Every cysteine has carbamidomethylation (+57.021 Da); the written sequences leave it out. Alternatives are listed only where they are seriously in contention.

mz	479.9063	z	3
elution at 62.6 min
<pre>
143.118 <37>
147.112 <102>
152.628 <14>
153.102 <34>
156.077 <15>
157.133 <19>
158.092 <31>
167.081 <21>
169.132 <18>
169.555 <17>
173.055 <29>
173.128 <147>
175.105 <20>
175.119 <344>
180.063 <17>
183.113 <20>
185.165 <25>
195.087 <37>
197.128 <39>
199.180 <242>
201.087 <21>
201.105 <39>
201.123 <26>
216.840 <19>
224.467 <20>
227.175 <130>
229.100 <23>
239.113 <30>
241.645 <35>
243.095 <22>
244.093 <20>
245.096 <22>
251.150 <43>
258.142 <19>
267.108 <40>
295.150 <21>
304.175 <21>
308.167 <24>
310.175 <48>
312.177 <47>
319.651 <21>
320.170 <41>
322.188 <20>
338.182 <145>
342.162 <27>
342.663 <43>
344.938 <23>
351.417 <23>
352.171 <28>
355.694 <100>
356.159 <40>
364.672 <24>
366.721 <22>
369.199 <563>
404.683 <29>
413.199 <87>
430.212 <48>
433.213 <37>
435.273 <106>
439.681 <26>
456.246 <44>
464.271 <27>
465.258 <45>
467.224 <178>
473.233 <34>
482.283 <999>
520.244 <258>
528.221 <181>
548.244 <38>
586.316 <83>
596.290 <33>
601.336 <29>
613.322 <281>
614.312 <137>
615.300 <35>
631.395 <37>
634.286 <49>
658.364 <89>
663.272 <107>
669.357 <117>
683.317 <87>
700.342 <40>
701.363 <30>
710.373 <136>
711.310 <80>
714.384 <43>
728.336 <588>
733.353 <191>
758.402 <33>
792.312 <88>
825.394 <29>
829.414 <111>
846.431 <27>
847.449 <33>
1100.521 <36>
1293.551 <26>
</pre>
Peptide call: SLHEFNPMLGHR
Estimated probability: 99%
Also possible: none found
Modified residues: none | Elemental formula: C63H96N20O17S | Precursor error: -0.9 ppm | Matched intensity: 59% | Bond coverage: 9 of 11 | Order taken from the database: S1-L2, F5-N6
Fragment ions:
* 175.119 = y1 +R
* 312.177 = y2 +H
* 369.199 = y3 +G
* 482.283 = y4 +L
* 241.645 = y4^2
* 613.322 = y5 +M
* 710.373 = y6 +P
* 355.694 = y6^2
* 1100.521 = y9 +EFN
* 201.123 = b2 +SL
* 338.182 = b3 +H
* 467.224 = b4 +E
* 728.336 = b6 +FN
* 364.672 = b6^2
* 825.394 = b7 +P
* 413.199 = b7^2
* 158.092 = y1-NH3
* 295.150 = y2-NH3
* 352.171 = y3-NH3
* 464.271 = y4-H2O
* 465.258 = y4-NH3
* 183.113 = b2-H2O
* 320.170 = b3-H2O
* 711.310 = b6-NH3
* 356.159 = b6-NH3^2
* 404.683 = b7-NH3^2
* 173.128 = a2
* 700.342 = a6
* 195.087 = internal GH
* 201.105 = internal PM-CO
* 229.100 = internal PM
* 239.113 = internal HE-CO
* 251.150 = internal LH
* 267.108 = internal HE
* 528.221 = internal HEFN

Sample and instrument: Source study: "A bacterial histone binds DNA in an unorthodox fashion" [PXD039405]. Recorded for this sample: organism: Bdellovibrio bacteriovorus; material: cells; extract: whole cell extract; method: Q Exactive, HCD, 120 min gradient. Protein digestion was performed with trypsin. Fragment ions were generated by HCD.